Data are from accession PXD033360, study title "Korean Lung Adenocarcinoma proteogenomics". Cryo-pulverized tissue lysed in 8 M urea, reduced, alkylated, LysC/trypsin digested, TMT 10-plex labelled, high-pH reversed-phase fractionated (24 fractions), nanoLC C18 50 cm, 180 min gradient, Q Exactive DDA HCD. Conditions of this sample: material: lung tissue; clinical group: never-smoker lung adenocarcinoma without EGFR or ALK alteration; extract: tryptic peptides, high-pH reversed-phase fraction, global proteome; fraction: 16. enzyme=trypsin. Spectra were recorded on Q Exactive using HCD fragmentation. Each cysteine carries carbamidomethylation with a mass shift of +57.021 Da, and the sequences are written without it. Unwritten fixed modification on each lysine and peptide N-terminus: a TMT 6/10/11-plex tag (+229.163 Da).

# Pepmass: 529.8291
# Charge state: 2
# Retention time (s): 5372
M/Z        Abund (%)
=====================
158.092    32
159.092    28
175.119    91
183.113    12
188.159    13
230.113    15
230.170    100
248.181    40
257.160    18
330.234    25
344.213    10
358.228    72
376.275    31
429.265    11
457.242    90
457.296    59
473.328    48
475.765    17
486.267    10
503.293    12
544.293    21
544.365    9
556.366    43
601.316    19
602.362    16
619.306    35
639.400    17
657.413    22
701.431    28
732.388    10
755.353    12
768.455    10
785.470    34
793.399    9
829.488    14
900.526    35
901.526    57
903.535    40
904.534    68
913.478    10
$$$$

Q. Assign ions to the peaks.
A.
m/z 175.119: y1 +R
m/z 503.293: y4 +TQV
m/z 602.362: y5 +V
m/z 701.431: y6 +V
m/z 358.228: b1 +Q
m/z 457.296: b2 +V
m/z 556.366: b3 +V
m/z 657.413: b4 +T
m/z 785.470: b5 +Q
m/z 158.092: y1-17
m/z 257.160: y2-17
m/z 486.267: y4-17
m/z 639.400: b4-18
m/z 330.234: a1
m/z 230.170: whole tag

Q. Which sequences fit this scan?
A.
  QVVTQVR	0.99

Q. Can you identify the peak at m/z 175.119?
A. The ion at m/z 175.119 is y1, corresponding to the last residue (R), charge 1+.

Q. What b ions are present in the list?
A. b1, b2, b3, b4 and b5.

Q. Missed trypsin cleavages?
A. None.